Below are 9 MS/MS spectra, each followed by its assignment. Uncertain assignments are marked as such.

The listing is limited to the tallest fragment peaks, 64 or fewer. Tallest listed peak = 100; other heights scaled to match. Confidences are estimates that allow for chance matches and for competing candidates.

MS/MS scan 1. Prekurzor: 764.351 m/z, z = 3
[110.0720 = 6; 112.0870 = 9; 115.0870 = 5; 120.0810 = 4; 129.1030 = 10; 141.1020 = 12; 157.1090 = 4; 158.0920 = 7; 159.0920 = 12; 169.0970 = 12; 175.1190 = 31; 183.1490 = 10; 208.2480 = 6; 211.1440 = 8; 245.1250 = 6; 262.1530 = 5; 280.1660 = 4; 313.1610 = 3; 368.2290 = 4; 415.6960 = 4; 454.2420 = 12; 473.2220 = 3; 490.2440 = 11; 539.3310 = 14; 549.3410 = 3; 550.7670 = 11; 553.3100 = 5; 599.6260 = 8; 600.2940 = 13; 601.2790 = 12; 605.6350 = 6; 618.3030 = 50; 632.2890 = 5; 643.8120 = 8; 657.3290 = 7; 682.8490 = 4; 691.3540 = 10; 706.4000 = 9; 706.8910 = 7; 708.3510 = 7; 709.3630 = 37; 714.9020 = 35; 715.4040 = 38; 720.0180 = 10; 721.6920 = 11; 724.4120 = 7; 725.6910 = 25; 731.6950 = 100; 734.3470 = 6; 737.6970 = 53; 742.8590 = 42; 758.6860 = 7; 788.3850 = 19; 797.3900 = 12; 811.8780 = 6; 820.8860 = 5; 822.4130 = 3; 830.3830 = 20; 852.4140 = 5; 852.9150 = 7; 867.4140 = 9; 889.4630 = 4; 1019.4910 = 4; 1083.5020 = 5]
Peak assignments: 112.0870 immonium R-NH3 | 141.1020 a2 | 157.1090 y1-H2O | 158.0920 y1-NH3 | 159.0920 immonium W | 169.0970 b2 | 175.1190 y1 | 183.1490 internal-PI-CO | 211.1440 internal-PI | 245.1250 y2-NH3 | 262.1530 y2 | 415.6960 y7++ | 473.2220 y4-NH3 | 490.2440 y4 | 550.7670 y10++ | 553.3100 b5 | 600.2940 y5-H2O | 601.2790 y5-NH3 | 618.3030 y5 | 643.8120 y11++ | 709.3630 b7-H3PO4 | 731.6950 precursor-H3PO4+++ | 734.3470 y13-NH3++ | 742.8590 y13++ | 788.3850 b15-H3PO4++ | 820.8860 y15-H3PO4++ | 830.3830 y7 | 852.4140 b16-H3PO4++ | 852.9150 b16-H3PO4++ isotope | 1083.5020 y10-NH3
Peptide: APIDRSS(ph)PTWGGRPDQPMSR
Posterior probability: 0.95
Lower-ranked matches: APIDRS(ph)SPTWGGRPDQPMSR (confidence 0.05)
Modified residues: phosphorylation on S7
Species: Neurospora crassa

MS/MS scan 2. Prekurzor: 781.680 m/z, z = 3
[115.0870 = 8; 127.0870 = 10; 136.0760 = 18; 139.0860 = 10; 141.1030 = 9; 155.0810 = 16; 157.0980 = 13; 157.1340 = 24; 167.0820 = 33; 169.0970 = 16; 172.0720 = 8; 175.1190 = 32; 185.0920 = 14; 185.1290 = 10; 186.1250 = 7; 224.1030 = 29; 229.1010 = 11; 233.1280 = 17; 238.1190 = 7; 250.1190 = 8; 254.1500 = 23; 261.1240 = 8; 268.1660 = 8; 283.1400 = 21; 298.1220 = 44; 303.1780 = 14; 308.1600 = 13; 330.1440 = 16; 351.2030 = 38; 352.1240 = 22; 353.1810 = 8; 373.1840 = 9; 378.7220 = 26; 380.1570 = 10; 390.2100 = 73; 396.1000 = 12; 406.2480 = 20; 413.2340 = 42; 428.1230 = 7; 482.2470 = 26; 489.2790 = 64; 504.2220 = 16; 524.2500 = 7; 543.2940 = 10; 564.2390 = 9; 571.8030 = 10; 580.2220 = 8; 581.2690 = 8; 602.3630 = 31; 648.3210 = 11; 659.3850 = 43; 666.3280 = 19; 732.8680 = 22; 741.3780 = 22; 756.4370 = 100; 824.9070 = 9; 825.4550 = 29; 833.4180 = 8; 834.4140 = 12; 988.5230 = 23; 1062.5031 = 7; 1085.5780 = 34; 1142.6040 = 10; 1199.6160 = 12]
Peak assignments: 127.0870 internal-GP-CO | 136.0760 immonium Y | 141.1030 internal-PA-CO | 155.0810 internal-GP | 157.0980 internal-PS-CO | 157.1340 a2 | 167.0820 internal-PS-H2O | 169.0970 internal-PA | 172.0720 internal-NG | 175.1190 y1 | 185.0920 internal-PS | 185.1290 b2 | 229.1010 internal-PM | 233.1280 internal-PY-CO | 254.1500 b3-H3PO4 | 261.1240 internal-PY | 268.1660 internal-PGL | 283.1400 internal-PAN | 303.1780 y2 | 351.2030 b4-H3PO4 | 352.1240 b3 | 353.1810 internal-PSPA | 373.1840 y3-NH3 | 378.7220 y7++ | 390.2100 y3 | 396.1000 internal-S(ph)PM | 413.2340 y8-H3PO4++ | 428.1230 internal-PYS(ph) | 482.2470 b5-H3PO4 | 489.2790 y4 | 524.2500 internal-PSPANG | 543.2940 y10-H3PO4++ | 571.8030 y11-H3PO4++ | 580.2220 b5 | 602.3630 y5 | 659.3850 y6 | 666.3280 b7-H3PO4 | 741.3780 y15-H3PO4++ | 756.4370 y7 | 825.4550 y8-H3PO4 | 833.4180 y17-H3PO4++ | 834.4140 b9-H3PO4 | 988.5230 y9-H3PO4 | 1062.5031 b12-H3PO4 | 1085.5780 y10-H3PO4 | 1142.6040 y11-H3PO4 | 1199.6160 y12-H3PO4
Peptide: AIS(ph)PMPSPANGGPYS(ph)PGLVSQR
Posterior probability: 0.99
Lower-ranked matches: nothing close
Modified residues: phosphorylation on S3 and phosphorylation on S15
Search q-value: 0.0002
Species: Neurospora crassa

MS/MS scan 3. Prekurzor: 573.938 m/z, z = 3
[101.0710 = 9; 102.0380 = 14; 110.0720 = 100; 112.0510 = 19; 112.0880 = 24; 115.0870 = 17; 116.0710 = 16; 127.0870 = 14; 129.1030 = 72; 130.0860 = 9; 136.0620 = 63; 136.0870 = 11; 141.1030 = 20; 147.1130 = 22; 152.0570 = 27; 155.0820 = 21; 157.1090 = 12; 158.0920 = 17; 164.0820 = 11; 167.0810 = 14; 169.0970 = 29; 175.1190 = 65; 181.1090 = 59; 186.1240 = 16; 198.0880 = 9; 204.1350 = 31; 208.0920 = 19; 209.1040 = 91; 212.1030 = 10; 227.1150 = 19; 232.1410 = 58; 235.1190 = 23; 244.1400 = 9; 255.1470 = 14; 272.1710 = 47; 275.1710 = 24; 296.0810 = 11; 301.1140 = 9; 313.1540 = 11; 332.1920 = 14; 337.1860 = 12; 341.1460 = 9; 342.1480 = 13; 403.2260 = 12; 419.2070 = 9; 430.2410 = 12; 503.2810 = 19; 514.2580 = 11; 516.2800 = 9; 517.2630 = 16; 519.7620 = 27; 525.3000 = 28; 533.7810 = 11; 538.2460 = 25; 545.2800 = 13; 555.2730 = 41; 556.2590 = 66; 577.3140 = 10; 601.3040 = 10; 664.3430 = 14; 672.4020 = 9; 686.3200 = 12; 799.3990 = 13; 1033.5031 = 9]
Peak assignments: 110.0720 immonium H | 112.0880 immonium R-NH3 | 157.1090 y1-H2O | 158.0920 y1-NH3 | 175.1190 y1 | 181.1090 a2 | 209.1040 b2 | 255.1470 y2-NH3 | 272.1710 y2 | 337.1860 internal-APAP | 545.2800 b6
Peptide: HAPAPAPHLS(ph)SNTSPR
Posterior probability: 0.35
Lower-ranked matches: HAPAPAPHLSSNTS(ph)PR (confidence 0.35); HAPAPAPHLSS(ph)NTSPR (confidence 0.15); something else (confidence 0.15)
Species: Neurospora crassa

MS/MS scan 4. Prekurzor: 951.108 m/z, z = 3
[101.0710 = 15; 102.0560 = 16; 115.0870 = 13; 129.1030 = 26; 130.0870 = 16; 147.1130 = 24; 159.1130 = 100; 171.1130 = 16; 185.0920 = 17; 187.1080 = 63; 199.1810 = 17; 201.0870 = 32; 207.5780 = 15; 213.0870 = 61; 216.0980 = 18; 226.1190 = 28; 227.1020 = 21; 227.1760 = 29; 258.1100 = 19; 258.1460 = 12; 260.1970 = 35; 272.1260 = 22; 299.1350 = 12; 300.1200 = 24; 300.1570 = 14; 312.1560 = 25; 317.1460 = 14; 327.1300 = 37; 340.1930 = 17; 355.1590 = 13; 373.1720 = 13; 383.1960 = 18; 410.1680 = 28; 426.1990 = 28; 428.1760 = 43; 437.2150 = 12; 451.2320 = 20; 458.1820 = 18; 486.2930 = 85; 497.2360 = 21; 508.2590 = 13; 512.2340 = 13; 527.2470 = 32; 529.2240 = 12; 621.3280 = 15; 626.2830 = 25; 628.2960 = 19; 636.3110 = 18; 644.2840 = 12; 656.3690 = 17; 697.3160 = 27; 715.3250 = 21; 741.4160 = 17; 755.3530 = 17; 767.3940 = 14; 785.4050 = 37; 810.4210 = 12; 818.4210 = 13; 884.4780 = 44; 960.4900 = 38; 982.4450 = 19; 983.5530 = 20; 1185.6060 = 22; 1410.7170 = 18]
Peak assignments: 101.0710 immonium Q | 102.0560 immonium E | 129.1030 y1-H2O | 130.0870 y1-NH3 | 147.1130 y1 | 159.1130 a2 | 171.1130 internal-VA | 185.0920 internal-PD-CO | 187.1080 b2 | 201.0870 internal-AE | 213.0870 internal-PD | 216.0980 internal-SQ | 227.1020 internal-EP | 258.1100 internal-ADA | 258.1460 b3 | 260.1970 y2 | 272.1260 internal-AAE | 300.1200 internal-PDS | 300.1570 internal-EAV | 355.1590 b4-H2O | 373.1720 b4 | 426.1990 b5-H2O | 428.1760 internal-PDSQ | 486.2930 y4 | 497.2360 b6-H2O | 527.2470 internal-PDSQV | 626.2830 b7-H2O | 644.2840 b7 | 697.3160 b8-H2O | 715.3250 b8 | 785.4050 y7-H3PO4 | 884.4780 y8-H3PO4 | 982.4450 y8 | 1410.7170 y13-H3PO4
Peptide: SVADAAEAVETVAEPDSQVVEST(ph)PELK
Posterior probability: 0.50
Lower-ranked matches: SVADAAEAVETVAEPDSQVVES(ph)TPELK (confidence 0.45)
Species: Neurospora crassa

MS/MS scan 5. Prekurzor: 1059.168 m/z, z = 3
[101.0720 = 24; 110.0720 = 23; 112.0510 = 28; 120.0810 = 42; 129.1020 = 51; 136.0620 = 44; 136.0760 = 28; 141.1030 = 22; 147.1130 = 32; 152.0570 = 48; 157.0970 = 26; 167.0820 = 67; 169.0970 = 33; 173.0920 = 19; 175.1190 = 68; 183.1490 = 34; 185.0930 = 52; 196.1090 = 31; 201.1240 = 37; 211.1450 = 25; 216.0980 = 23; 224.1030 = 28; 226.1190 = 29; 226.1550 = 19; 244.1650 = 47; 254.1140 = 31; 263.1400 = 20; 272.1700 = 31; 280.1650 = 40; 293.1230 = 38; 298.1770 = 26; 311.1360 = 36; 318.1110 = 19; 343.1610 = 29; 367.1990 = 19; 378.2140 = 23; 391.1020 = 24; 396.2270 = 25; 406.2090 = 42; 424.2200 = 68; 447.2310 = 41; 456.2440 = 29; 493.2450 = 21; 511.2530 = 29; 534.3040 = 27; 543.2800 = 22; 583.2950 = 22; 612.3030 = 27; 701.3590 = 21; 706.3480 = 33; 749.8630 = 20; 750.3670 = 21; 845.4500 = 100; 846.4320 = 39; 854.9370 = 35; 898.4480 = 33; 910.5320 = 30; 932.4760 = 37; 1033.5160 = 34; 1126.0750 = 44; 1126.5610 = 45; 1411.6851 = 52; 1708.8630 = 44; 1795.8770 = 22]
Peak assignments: 101.0720 immonium Q | 110.0720 immonium H | 175.1190 y1 | 224.1030 b3-H3PO4 | 280.1650 internal-PSL-H2O | 298.1770 internal-PSL | 311.1360 b4-H3PO4 | 343.1610 internal-PSSA | 391.1020 b4-H2O | 424.2200 b5-H3PO4 | 447.2310 y4 | 456.2440 internal-PSSAI | 511.2530 b6-H3PO4 | 543.2800 y5-NH3 | 612.3030 b7-H3PO4 | 706.3480 y14++ | 749.8630 y15++ | 750.3670 y15++ isotope | 845.4500 y8 | 846.4320 y17-NH3++ | 854.9370 y17++ | 898.4480 y18++ | 932.4760 y9 | 1033.5160 y10 | 1126.0750 y23++ | 1411.6851 y14 | 1708.8630 y17 | 1795.8770 y18
Peptide: GS(ph)PSLSTSQPSSAISPLSPSGHTSPSTLSANR
Posterior probability: 0.55
Lower-ranked matches: GSPS(ph)LSTSQPSSAISPLSPSGHTSPSTLSANR (confidence 0.20); GSPSLSTS(ph)QPSSAISPLSPSGHTSPSTLSANR (confidence 0.05); something else (confidence 0.20)

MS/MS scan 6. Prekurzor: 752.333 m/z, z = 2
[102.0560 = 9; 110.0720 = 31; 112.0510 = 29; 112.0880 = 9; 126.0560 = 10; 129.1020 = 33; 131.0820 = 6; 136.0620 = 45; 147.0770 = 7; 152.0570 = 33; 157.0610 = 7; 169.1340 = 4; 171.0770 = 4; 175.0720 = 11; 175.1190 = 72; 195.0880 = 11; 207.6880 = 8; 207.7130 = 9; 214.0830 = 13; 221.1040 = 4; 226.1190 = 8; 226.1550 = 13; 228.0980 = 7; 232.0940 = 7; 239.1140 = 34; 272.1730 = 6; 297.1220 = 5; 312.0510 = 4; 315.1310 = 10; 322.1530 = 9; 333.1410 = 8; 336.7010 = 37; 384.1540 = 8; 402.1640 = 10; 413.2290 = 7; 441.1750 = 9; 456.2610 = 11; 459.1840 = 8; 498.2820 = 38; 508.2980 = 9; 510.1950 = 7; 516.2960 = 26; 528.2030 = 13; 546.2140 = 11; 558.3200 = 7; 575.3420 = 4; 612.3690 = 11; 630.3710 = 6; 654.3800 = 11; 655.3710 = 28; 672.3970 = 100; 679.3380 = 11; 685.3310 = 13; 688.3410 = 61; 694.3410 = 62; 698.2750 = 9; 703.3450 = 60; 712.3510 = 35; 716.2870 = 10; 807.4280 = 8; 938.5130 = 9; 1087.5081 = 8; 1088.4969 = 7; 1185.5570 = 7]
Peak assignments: 112.0880 immonium R-NH3 | 147.0770 a2 | 157.0610 b2-H2O | 175.0720 b2 | 175.1190 y1 | 214.0830 b3-H2O | 232.0940 b3 | 315.1310 b4-H2O | 333.1410 b4 | 402.1640 b5-H2O | 459.1840 b6-H2O | 498.2820 internal-PPFR | 546.2140 b7-H2O | 558.3200 y4-NH3 | 575.3420 y4 | 655.3710 y5-NH3 | 672.3970 y5 | 703.3450 precursor-H3PO4++
Peptide: SSGTSGSST(ph)PPFRR
Posterior probability: 0.80
Lower-ranked matches: SSGTSGS(ph)STPPFRR (confidence 0.05); something else (confidence 0.15)
Species: Neurospora crassa

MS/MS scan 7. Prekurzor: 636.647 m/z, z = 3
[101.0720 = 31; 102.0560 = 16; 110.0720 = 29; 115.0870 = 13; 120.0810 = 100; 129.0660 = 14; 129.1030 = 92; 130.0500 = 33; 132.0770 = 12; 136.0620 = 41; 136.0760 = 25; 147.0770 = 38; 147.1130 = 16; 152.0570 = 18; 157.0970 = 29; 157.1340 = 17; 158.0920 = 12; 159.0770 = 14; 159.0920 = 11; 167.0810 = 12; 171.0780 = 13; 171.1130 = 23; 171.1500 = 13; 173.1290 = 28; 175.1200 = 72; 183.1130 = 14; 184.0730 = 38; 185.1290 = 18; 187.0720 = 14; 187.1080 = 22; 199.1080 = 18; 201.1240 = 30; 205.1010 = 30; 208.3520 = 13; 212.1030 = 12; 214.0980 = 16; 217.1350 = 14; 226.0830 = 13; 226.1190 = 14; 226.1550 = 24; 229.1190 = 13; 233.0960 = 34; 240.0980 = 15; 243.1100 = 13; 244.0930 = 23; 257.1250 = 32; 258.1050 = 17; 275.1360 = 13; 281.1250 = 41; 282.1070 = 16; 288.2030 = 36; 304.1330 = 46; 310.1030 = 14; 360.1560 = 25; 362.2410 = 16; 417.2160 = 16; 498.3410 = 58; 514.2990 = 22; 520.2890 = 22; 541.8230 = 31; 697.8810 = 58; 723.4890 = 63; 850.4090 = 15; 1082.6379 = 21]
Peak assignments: 120.0810 immonium F | 158.0920 y1-NH3 | 175.1200 y1 | 184.0730 b2-H3PO4 | 281.1250 b3-H3PO4 | 288.2030 y2 | 360.1560 internal-PFD | 498.3410 y4 | 541.8230 y9++ | 723.4890 y6 | 1082.6379 y9
Peptide: S(ph)NPTSASTPFDPKPLIR
Posterior probability: 0.75
Lower-ranked matches: something else (confidence 0.25)

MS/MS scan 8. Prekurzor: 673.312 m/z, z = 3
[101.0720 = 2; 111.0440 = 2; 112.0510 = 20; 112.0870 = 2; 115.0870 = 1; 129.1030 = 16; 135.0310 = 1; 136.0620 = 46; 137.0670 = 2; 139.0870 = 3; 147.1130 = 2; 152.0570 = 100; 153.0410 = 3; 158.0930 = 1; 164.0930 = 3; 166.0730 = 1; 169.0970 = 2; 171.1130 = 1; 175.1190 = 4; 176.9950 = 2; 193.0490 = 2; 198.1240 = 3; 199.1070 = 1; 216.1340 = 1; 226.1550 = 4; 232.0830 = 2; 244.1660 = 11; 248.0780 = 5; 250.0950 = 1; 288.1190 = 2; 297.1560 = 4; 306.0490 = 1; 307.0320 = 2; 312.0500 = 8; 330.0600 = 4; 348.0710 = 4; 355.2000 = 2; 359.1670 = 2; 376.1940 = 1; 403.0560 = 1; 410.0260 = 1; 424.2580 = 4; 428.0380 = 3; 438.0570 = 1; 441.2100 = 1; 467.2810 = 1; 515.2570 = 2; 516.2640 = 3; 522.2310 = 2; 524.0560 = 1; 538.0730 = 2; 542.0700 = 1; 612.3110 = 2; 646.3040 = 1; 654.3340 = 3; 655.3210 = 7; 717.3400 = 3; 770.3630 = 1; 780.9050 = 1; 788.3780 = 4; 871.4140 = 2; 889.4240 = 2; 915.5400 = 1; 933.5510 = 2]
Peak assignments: 129.1030 y1-H2O | 147.1130 y1 | 198.1240 b2-H2O | 199.1070 b2-NH3 | 216.1340 b2 | 226.1550 y2-H2O | 244.1660 y2 | 424.2580 y4-H3PO4 | 516.2640 y9-H3PO4++ | 522.2310 y4 | 646.3040 b6 | 717.3400 b7 | 770.3630 b8-H2O | 788.3780 b8 | 871.4140 b9-H2O | 889.4240 b9
Peptide: KSDVSEAATPSS(ph)KKPT(ph)PK
Posterior probability: 0.45
Lower-ranked matches: KSDVSEAATPS(ph)SKKPT(ph)PK (confidence 0.40); something else (confidence 0.15)
Species: Neurospora crassa

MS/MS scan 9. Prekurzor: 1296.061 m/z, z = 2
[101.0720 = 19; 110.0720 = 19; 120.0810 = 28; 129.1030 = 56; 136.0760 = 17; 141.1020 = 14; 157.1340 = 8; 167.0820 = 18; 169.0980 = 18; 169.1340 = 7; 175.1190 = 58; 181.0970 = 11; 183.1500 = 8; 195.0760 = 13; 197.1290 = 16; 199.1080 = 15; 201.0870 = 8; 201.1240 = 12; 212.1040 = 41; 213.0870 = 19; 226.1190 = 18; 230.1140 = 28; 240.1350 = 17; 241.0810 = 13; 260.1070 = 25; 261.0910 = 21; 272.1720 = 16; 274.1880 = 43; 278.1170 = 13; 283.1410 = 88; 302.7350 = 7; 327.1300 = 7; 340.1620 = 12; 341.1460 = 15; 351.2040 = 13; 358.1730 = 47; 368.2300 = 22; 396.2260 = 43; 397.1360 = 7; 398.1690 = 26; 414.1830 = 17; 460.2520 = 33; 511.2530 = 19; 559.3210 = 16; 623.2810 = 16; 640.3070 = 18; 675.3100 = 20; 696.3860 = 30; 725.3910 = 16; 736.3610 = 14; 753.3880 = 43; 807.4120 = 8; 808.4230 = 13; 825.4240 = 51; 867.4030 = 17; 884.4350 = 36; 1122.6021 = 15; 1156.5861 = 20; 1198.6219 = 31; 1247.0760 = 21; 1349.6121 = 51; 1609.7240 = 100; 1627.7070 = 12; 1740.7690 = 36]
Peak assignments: 110.0720 immonium H | 136.0760 immonium Y | 175.1190 y1 | 212.1040 internal-PN | 213.0870 internal-DP | 226.1190 b2-NH3 | 274.1880 y2 | 283.1410 internal-PNA | 327.1300 internal-NDP | 340.1620 b3-H2O | 341.1460 b3-NH3 | 358.1730 b3 | 396.2260 internal-PNAI | 398.1690 internal-DPNA | 460.2520 y4 | 559.3210 y5 | 623.2810 b6-NH3 | 640.3070 b6 | 675.3100 y12-H3PO4++ | 696.3860 y6 | 725.3910 a7 | 736.3610 b7-NH3 | 753.3880 b7 | 807.4120 y7-H2O | 825.4240 y7 | 867.4030 b8-NH3 | 884.4350 b8 | 1247.0760 precursor-H3PO4++ | 1349.6121 y12-H3PO4 | 1609.7240 y14-H3PO4 | 1740.7690 y15-H3PO4
Peptide: KNDPNAIMPYPES(ph)NDEHVGEVR
Posterior probability: 0.99
Lower-ranked matches: nothing close
Modified residues: phosphorylation on S13
Species: Neurospora crassa

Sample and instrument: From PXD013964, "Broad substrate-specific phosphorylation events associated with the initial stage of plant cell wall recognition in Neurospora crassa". This one is from Neurospora crassa. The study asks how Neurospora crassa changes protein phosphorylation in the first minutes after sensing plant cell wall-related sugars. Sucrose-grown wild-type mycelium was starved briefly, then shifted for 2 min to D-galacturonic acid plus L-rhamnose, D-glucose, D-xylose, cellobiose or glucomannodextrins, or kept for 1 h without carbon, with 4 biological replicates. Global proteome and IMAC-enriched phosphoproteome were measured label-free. Protein digestion was performed with trypsin. The data come from Q Exactive.